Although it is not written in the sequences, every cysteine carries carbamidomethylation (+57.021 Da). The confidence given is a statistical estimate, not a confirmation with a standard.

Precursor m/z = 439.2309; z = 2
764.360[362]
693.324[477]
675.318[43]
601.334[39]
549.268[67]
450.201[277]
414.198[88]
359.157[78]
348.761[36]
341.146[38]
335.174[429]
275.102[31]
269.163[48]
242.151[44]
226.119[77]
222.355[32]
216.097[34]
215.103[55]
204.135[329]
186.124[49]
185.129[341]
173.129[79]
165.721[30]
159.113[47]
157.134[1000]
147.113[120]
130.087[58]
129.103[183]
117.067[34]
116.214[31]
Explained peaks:
y1 +K	147.113
y2 +G	204.135
y3 +M	335.174
y4 +D	450.201
y5 +V	549.268
y7 +GS	693.324
y8 +A	764.360
b2 +LA	185.129
b3 +G	242.151
y1-H2O	129.103
y1-NH3	130.087
y2-H2O	186.124
y7-H2O	675.318
a2	157.134
internal VD	215.103
internal AGS	216.097
internal GSVD	359.157
Candidate: LAGSVDMGK
Est. probability: 90%
Modifications: none | Molecular formula: C36H64N10O13S | Calculated mass: 876.4375 Da | Precursor mass error: +11.1 ppm | Neutral mass: 876.447 Da | Residues whose order the peaks leave open: none

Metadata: The digesting enzyme was trypsin. These are HCD spectra acquired on Q Exactive.